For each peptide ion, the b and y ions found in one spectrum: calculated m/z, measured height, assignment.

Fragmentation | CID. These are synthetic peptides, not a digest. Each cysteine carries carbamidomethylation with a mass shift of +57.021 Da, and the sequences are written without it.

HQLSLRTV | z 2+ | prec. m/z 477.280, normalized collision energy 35
219.134 → 2.0 "y2"
266.125 → 33.0 "b2"
288.179 → 1.0 "y5(2+)"
368.217 → 10.0 "b6(2+)"
375.235 → 6.0 "y3"
379.209 → 7.0 "b3"
408.751 → 6.0 "y7(2+)"
418.741 → 7.0 "b7(2+)"
488.319 → 4.0 "y4"
575.351 → 31.0 "y5"
688.435 → 100.0 "y6"
816.494 → 44.0 "y7"

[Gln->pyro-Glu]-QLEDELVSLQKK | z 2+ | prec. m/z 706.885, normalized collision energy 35
225.123 → 3.0 "b2"
275.208 → 7.0 "y2"
354.166 → 5.0 "b3"
403.266 → 5.0 "y3"
469.193 → 24.0 "b4"
472.792 → 25.0 "y8(2+)"
516.350 → 11.0 "y4"
530.306 → 19.0 "y9(2+)"
594.827 → 5.0 "y10(2+)"
598.235 → 54.0 "b5"
603.382 → 100.0 "y5"
702.451 → 2.0 "y6"
711.320 → 17.0 "b6"
810.388 → 11.0 "b7"
815.535 → 35.0 "y7"
897.420 → 3.0 "b8"
944.578 → 11.0 "y8"
1059.604 → 6.0 "y9"

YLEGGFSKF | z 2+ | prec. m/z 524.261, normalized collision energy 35
166.086 → 14.0 "y1"
277.155 → 42.0 "b2"
294.181 → 5.0 "y2"
381.213 → 7.0 "y3"
386.187 → 1.0 "y7(2+)"
406.197 → 14.0 "b3"
441.721 → 15.0 "b8(2+)"
442.729 → 8.0 "y8(2+)"
463.219 → 4.0 "b4"
585.303 → 6.0 "y5"
642.325 → 40.0 "y6"
667.309 → 7.0 "b6"
754.341 → 13.0 "b7"
771.367 → 100.0 "y7"
882.436 → 38.0 "b8"
884.451 → 5.0 "y8"

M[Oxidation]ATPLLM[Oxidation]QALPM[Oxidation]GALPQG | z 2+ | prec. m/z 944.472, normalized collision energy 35
301.151 → 14.0 "y3"
414.235 → 5.0 "y4"
530.264 → 1.0 "b5"
643.348 → 3.0 "b6"
786.381 → 100.0 "y8"
790.384 → 4.0 "b7"
899.466 → 15.0 "y9"
918.442 → 3.0 "b8"
970.503 → 2.0 "y10"
989.479 → 12.0 "b9"
1098.561 → 6.0 "y11"
1102.563 → 83.0 "b10"
1245.597 → 6.0 "y12"
1346.652 → 2.0 "b12"
1358.681 → 4.0 "y13"
1474.710 → 7.0 "b14"
1568.818 → 5.0 "y15"
1587.794 → 46.0 "b15"

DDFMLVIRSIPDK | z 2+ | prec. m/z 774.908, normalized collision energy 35
262.140 → 4.0 "y2"
359.193 → 45.0 "y3"
378.130 → 10.0 "b3"
464.285 → 1.0 "y8(2+)"
472.277 → 3.0 "y4"
509.170 → 6.0 "b4"
520.827 → 3.0 "y9(2+)"
559.309 → 5.0 "y5"
586.347 → 6.0 "y10(2+)"
622.254 → 7.0 "b5"
644.342 → 1.0 "b11(2+)"
659.881 → 50.0 "y11(2+)"
701.855 → 2.0 "b12(2+)"
715.410 → 13.0 "y6"
717.395 → 26.0 "y12(2+)"
721.323 → 7.0 "b6"
828.494 → 22.0 "y7"
834.407 → 2.0 "b7"
927.562 → 22.0 "y8"
990.508 → 8.0 "b8"
1040.646 → 15.0 "y9"
1077.540 → 6.0 "b9"
1171.687 → 4.0 "y10"
1190.624 → 100.0 "b10"
1402.703 → 12.0 "b12"

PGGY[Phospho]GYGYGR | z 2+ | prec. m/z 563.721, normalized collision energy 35
175.119 → 5.0 "y1"
212.103 → 9.0 "b3"
232.140 → 20.0 "y2"
395.204 → 17.0 "y3"
452.225 → 75.0 "y4"
455.133 → 45.0 "b4"
458.173 → 3.0 "y7(2+)"
486.684 → 10.0 "y8(2+)"
512.154 → 14.0 "b5"
515.195 → 26.0 "y9(2+)"
615.289 → 26.0 "y5"
672.310 → 60.0 "y6"
675.217 → 27.0 "b6"
732.239 → 7.0 "b7"
895.302 → 14.0 "b8"
915.340 → 19.0 "y7"
952.324 → 7.0 "b9"
972.361 → 57.0 "y8"
1029.383 → 100.0 "y9"

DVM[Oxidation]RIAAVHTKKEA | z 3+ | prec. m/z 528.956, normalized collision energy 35
215.103 → 1.0 "b2"
219.098 → 2.0 "y2"
259.623 → 2.0 "b4(2+)"
288.671 → 1.0 "y5(2+)"
347.193 → 6.0 "y3"
351.684 → 2.0 "b6(2+)"
357.201 → 21.0 "y6(2+)"
387.202 → 9.0 "b7(2+)"
406.735 → 7.0 "y7(2+)"
436.737 → 5.0 "b8(2+)"
442.253 → 6.0 "y8(2+)"
475.287 → 30.0 "y4"
477.772 → 26.0 "y9(2+)"
505.266 → 50.0 "b9(2+)"
518.239 → 7.0 "b4"
555.790 → 6.0 "b10(2+)"
576.335 → 21.0 "y5"
612.365 → 4.0 "y11(2+)"
619.837 → 6.0 "b11(2+)"
631.323 → 33.0 "b5"
683.885 → 31.0 "b12(2+)"
685.882 → 10.0 "y12(2+)"
702.360 → 100.0 "b6"
713.394 → 20.0 "y6"
748.406 → 3.0 "b13(2+)"
773.397 → 15.0 "b7"
812.462 → 3.0 "y7"
872.466 → 33.0 "b8"
883.500 → 2.0 "y8"

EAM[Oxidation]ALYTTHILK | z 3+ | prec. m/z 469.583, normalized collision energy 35
356.721 → 18.0 "y6(2+)"
373.281 → 2.0 "y3"
438.253 → 100.0 "y7(2+)"
494.795 → 20.0 "y8(2+)"
530.313 → 56.0 "y9(2+)"
603.831 → 5.0 "y10(2+)"

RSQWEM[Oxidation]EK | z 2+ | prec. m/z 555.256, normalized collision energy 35
276.155 → 14.3 "y2"
369.660 → 28.6 "y5(2+)"
372.199 → 28.6 "b3"
423.191 → 28.6 "y3"
482.203 → 71.4 "b7(2+)"
687.321 → 71.4 "b5"
834.356 → 57.1 "b6"
963.399 → 100.0 "b7"

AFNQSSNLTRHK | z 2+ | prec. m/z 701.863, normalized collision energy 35
219.113 → 5.0 "b2"
284.172 → 15.0 "y2"
333.156 → 7.5 "b3"
440.273 → 30.0 "y3"
461.214 → 12.5 "b4"
471.759 → 5.0 "y8(2+)"
535.789 → 12.5 "y9(2+)"
541.320 → 45.0 "y4"
548.246 → 10.0 "b5"
560.281 → 7.5 "b10(2+)"
592.810 → 80.0 "y10(2+)"
628.810 → 85.0 "b11(2+)"
635.278 → 5.0 "b6"
654.405 → 30.0 "y5"
666.344 → 25.0 "y11(2+)"
749.321 → 5.0 "b7"
768.448 → 27.5 "y6"
855.480 → 50.0 "y7"
862.405 → 15.0 "b8"
942.512 → 80.0 "y8"
963.453 → 7.5 "b9"
1070.570 → 15.0 "y9"
1119.554 → 100.0 "b10"
1184.613 → 12.5 "y10"
1256.613 → 42.5 "b11"

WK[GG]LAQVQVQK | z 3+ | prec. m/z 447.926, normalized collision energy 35
147.113 → 13.0 "y1"
251.653 → 8.0 "y4(2+)"
271.658 → 2.0 "b3(2+)"
275.171 → 10.0 "y2"
301.187 → 31.0 "y5(2+)"
307.176 → 18.0 "b4(2+)"
365.216 → 14.0 "y6(2+)"
371.206 → 65.0 "b5(2+)"
374.240 → 48.0 "y3"
400.735 → 4.0 "y7(2+)"
420.740 → 82.0 "b6(2+)"
429.224 → 24.0 "b2"
457.277 → 6.0 "y8(2+)"
484.769 → 51.0 "b7(2+)"
502.298 → 100.0 "y4"
534.303 → 37.0 "b8(2+)"
542.309 → 11.0 "b3"
578.346 → 43.0 "y9(2+)"
598.333 → 32.0 "b9(2+)"
601.367 → 80.0 "y5"
613.346 → 18.0 "b4"
729.425 → 6.0 "y6"
741.404 → 45.0 "b5"
840.473 → 9.0 "b6"
968.531 → 3.0 "b7"

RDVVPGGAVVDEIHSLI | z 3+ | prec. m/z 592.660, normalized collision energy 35
376.706 → 3.0 "b8(2+)"
426.240 → 16.0 "b9(2+)"
463.253 → 3.0 "y8(2+)"
469.277 → 2.0 "y4"
470.272 → 3.0 "b4"
475.775 → 11.0 "b10(2+)"
512.787 → 3.0 "y9(2+)"
533.288 → 3.0 "b11(2+)"
576.817 → 2.0 "y11(2+)"
582.361 → 1.0 "y5"
597.809 → 2.0 "b12(2+)"
653.854 → 5.0 "y13(2+)"
711.404 → 1.0 "y6"
722.881 → 4.0 "b14(2+)"
752.405 → 7.0 "b8"
766.397 → 19.0 "b15(2+)"
822.939 → 100.0 "b16(2+)"
826.430 → 4.0 "y7"
851.473 → 4.0 "b9"
925.499 → 4.0 "y8"

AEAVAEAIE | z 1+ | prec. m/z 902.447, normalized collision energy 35
272.124 → 1.0 "b3"
371.193 → 2.0 "b4"
442.230 → 3.0 "b5"
461.224 → 2.0 "y4"
532.261 → 2.0 "y5"
571.272 → 9.0 "b6"
631.330 → 2.0 "y6"
642.309 → 40.0 "b7"
702.367 → 2.0 "y7"
755.393 → 100.0 "b8"

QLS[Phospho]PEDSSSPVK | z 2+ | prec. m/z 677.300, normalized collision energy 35
242.150 → 9.0 "b2"
246.181 → 4.0 "y2"
343.234 → 27.0 "y3"
360.182 → 1.0 "y7(2+)"
409.148 → 19.0 "b3"
430.266 → 22.0 "y4"
473.230 → 17.0 "y9(2+)"
506.201 → 2.0 "b4"
517.298 → 16.0 "y5"
556.729 → 7.0 "y10(2+)"
604.330 → 50.0 "y6"
613.271 → 100.0 "y11(2+)"
635.244 → 43.0 "b5"
719.357 → 22.0 "y7"
750.271 → 4.0 "b6"
848.400 → 7.0 "y8"
924.335 → 3.0 "b8"
945.452 → 43.0 "y9"
1011.367 → 2.0 "b9"
1112.451 → 16.0 "y10"
1207.488 → 7.0 "b11"
1225.535 → 6.0 "y11"